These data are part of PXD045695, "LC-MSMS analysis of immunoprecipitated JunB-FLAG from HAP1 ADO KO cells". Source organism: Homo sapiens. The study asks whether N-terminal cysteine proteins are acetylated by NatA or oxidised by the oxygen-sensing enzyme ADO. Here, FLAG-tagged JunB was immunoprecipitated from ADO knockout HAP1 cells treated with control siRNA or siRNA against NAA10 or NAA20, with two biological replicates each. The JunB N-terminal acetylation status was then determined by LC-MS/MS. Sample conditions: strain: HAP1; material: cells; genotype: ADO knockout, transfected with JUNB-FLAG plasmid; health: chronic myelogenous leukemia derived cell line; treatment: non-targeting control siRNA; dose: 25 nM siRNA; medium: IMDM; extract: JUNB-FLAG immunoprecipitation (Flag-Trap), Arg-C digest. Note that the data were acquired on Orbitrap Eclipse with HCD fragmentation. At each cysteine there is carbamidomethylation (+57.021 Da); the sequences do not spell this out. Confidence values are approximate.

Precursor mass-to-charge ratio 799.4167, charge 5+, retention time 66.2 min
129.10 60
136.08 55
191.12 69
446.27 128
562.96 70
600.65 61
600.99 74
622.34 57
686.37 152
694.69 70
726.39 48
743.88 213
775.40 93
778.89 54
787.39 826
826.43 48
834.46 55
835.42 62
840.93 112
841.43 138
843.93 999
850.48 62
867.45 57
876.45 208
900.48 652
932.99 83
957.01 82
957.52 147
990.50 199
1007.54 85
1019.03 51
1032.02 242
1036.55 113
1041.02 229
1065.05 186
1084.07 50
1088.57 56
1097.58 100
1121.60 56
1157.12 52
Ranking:
1. AFYGLKQVEKANEAMAIDTLLISDELFRHQDVATR - 90%
Molecular formula: C177H282N48O55S
Monoisotopic mass: 3992.0466 Da
Bond coverage: 14 of 34
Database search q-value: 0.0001
Peak assignments: y4 at 446.27 | y7 at 826.43 | y11++ at 686.37 | y12++ at 743.88 | y13++ at 787.39 | y14++ at 843.93 | y14+++ at 562.96 | y15++ at 900.48 | y15+++ at 600.65 | y16++ at 957.01 | y17++ at 1007.54 | y18++ at 1065.05 | y19++ at 1121.60 | y20++ at 1157.12 | b9 at 1036.55 | b14++ at 775.40 | b15++ at 840.93 | b16++ at 876.45 | b17++ at 932.99 | b18++ at 990.50 | b19++ at 1041.02 | b20++ at 1097.58 | y13-NH3++ at 778.89 | y14-NH3++ at 835.42 | b16-H2O++ at 867.45 | b19-H2O++ at 1032.02 | b20-H2O++ at 1088.57 | a2 at 191.12 | immonium Y at 136.08 | y15+++ iso1 at 600.99 | b15++ iso1 at 841.43 | y16++ iso1 at 957.52